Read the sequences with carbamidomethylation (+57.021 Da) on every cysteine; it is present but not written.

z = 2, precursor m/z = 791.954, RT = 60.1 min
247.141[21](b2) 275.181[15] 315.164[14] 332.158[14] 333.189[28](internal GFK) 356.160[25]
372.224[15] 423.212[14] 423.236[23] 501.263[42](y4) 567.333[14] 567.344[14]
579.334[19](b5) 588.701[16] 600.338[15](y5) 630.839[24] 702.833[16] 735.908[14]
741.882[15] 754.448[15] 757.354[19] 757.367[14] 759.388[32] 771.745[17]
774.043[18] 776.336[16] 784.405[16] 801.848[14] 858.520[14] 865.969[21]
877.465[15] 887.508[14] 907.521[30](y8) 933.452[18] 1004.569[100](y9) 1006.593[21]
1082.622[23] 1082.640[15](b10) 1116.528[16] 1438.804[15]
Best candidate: VFGFKPPIPVPEQK (confidence 0.90)
Mods: none
Matched intensity: 33%
Backbone bonds with an ion: 5 of 13
Source protein: Glucose 1,6-bisphosphate synthase (PGM2L1, Q6PCE3)
Organism: Homo sapiens
Precursor neutral mass: 1581.893 Da

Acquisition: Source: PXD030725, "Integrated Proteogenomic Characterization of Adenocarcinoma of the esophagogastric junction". Derived from Homo sapiens. Conditions of this sample: material: esophagogastric junction tissue. Enzyme: trypsin. Analysis was carried out on autoflex.